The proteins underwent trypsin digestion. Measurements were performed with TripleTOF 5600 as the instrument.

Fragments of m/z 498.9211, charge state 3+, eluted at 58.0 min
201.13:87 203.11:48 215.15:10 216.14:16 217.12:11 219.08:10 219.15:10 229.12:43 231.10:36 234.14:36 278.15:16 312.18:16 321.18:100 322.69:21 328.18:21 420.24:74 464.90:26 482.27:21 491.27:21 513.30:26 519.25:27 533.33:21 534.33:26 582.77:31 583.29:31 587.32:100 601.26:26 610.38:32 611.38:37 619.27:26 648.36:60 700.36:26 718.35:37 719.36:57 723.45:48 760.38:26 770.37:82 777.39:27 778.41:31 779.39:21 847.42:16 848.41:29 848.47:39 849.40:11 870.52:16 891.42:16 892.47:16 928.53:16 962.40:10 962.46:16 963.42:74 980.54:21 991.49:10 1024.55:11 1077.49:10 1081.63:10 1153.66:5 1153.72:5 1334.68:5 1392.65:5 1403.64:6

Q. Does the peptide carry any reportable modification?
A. The answer is no.

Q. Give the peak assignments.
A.
mz,ion
234.14,y2
321.18,y3
420.24,y4
533.33,y5
648.36,y6
777.39,y7
519.25,y9 2+
201.13,b2
587.32,b5
718.35,b6
216.14,y2-H2O
760.38,y7-NH3
891.42,y8-NH3

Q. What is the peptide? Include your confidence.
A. SLRTEMEDLVSSK, high

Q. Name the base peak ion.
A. The signal at m/z 321.18 is annotated y3: the last 3 residues (SSK), charge 1+.

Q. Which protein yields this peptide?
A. Myosin motor domain-containing protein (GSONMT00015812001, A0A060XNK2), residues 1572 to 1584; it is shared, with other genes numbering 3.

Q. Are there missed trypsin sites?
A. Missed cleavage count: 1; located after R3.